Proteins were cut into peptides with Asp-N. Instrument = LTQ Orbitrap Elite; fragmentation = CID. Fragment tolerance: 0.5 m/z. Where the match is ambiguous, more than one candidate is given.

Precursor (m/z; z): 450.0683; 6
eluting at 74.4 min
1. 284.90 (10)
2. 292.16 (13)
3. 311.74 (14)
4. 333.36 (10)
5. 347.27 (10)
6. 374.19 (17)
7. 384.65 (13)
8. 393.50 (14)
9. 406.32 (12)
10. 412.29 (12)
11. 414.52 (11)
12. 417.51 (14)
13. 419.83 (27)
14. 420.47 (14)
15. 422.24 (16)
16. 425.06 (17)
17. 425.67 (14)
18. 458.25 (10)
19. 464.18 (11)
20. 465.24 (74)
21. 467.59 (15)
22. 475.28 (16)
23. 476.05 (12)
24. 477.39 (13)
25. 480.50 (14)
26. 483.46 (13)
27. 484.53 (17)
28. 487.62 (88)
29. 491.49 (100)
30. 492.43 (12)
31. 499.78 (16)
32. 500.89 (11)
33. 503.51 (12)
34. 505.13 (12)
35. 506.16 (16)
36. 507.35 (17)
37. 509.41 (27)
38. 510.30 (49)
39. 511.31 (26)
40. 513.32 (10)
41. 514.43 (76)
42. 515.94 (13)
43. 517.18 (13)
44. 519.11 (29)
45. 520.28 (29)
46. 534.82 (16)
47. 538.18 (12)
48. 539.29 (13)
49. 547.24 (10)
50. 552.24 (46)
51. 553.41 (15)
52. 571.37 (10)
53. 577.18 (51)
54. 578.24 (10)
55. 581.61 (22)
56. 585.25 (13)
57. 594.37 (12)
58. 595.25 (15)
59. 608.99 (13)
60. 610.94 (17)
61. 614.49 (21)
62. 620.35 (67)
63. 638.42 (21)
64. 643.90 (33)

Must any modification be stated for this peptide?
No, none.

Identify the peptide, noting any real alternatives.
DKGRLSKEEIDRMVAEAEKYKAE [99%]

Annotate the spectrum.
347.27 [y3], 510.30 [y4], 577.18 [b15^3], 620.35 [b16^3 or y5-H2O], 638.42 [y5], 643.90 [b17^3]

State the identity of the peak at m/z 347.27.
Identity of m/z 347.27: y3 - the last 3 residues (KAE), charge 1+.

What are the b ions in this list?
b15 and b17.

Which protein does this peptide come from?
Probable heat shock protein ssa2 (ssa2, O59855), residues 504 to 526.

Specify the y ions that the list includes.
y3, y4 and y5.